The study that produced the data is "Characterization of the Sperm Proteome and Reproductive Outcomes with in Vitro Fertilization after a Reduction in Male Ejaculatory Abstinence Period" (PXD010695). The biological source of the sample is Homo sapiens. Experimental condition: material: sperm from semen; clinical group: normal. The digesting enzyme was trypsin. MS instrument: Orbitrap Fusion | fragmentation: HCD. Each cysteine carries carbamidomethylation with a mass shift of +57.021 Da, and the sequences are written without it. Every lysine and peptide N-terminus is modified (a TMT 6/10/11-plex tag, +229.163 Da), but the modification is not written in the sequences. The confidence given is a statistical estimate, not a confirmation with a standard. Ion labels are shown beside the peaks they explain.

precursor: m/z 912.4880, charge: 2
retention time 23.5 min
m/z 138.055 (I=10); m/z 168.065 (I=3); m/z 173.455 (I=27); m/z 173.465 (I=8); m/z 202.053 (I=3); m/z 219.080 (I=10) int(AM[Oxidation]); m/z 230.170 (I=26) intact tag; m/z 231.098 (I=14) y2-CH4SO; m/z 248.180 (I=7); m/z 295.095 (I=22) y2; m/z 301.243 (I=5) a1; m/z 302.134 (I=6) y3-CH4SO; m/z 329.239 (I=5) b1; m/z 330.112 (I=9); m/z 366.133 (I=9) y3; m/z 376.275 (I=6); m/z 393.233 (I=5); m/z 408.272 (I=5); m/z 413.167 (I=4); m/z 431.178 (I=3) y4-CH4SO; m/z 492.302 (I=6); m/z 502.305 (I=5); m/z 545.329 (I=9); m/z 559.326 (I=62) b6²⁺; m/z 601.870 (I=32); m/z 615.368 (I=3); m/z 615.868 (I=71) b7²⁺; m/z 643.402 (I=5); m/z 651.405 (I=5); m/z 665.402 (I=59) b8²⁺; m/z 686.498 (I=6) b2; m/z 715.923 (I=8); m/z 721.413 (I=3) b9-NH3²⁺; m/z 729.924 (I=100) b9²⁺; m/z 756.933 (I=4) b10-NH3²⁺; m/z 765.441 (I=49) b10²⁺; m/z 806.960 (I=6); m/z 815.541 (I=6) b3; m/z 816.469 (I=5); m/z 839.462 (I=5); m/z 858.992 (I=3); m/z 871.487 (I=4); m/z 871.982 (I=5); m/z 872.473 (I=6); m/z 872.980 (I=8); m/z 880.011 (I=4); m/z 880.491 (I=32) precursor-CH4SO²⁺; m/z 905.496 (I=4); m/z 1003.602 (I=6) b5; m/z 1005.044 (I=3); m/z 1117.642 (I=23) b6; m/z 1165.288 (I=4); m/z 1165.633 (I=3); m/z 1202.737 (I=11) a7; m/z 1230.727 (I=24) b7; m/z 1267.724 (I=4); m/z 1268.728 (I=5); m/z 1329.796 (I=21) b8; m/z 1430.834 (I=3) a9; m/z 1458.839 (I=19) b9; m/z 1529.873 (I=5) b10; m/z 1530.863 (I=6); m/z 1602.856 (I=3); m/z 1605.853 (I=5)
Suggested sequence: VKEGMNIVEAM[Oxidation]E - firm
Mods: oxidation on M11 | Monoisotopic mass: 1822.9575 Da | Mass error: +2.2 ppm | Share of listed intensity explained: 71% | Protein match: Peptidyl-prolyl cis-trans isomerase A (PPIA, P62937) | Position in protein: 132-143 | Organism: Homo sapiens